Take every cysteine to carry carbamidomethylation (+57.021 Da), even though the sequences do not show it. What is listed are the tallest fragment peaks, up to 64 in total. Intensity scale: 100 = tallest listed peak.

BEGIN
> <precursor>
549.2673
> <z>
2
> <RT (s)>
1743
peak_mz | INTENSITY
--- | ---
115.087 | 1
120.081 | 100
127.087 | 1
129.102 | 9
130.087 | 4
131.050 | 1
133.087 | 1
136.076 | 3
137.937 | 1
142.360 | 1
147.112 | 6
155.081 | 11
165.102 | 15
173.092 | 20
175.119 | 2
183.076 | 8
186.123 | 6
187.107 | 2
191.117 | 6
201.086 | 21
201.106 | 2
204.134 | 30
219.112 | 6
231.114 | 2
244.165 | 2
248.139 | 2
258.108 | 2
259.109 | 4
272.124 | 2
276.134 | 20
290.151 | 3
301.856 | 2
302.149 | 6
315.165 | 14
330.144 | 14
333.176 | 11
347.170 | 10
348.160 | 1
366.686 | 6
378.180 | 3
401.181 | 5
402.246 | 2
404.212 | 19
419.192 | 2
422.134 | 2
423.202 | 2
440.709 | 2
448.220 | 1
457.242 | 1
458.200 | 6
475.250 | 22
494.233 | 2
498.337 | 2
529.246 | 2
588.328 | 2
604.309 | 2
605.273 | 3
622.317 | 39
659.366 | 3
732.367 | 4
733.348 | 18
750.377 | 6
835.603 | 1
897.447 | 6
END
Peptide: EAFQFAAEGK
Confidence: 0.99
Precursor error: +1.0 ppm; Bond coverage: 8 of 9; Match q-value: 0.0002; Measured neutral mass: 1096.520 Da; Stretches of unproven order: E1-A2
Peak identities: 147.112 (y1), 204.134 (y2), 333.176 (y3), 404.212 (y4), 475.250 (y5), 622.317 (y6), 750.377 (y7), 897.447 (y8), 201.086 (b2), 129.102 (y1-H2O), 130.087 (y1-NH3), 186.123 (y2-H2O), 187.107 (y2-NH3), 315.165 (y3-H2O), 457.242 (y5-H2O), 604.309 (y6-H2O), 732.367 (y7-H2O), 733.348 (y7-NH3), 366.686 (y7-H2O²⁺), 440.709 (y8-NH3²⁺), 183.076 (b2-H2O), 330.144 (b3-H2O), 458.200 (b4-H2O), 605.273 (b5-H2O), 173.092 (a2), 191.117 (int(AF-CO)), 219.112 (int(AF)), 248.139 (int(FQ-CO)), 258.108 (int(AEG)), 272.124 (int(AAE)), 276.134 (int(FQ)), 290.151 (int(FAA)), 347.170 (int(AFQ)), 419.192 (int(FAAE)), 423.202 (int(FQF)), 120.081 (F immonium)

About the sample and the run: For digestion, trypsin was used. Instrument used: Q Exactive. Fragmentation used: HCD.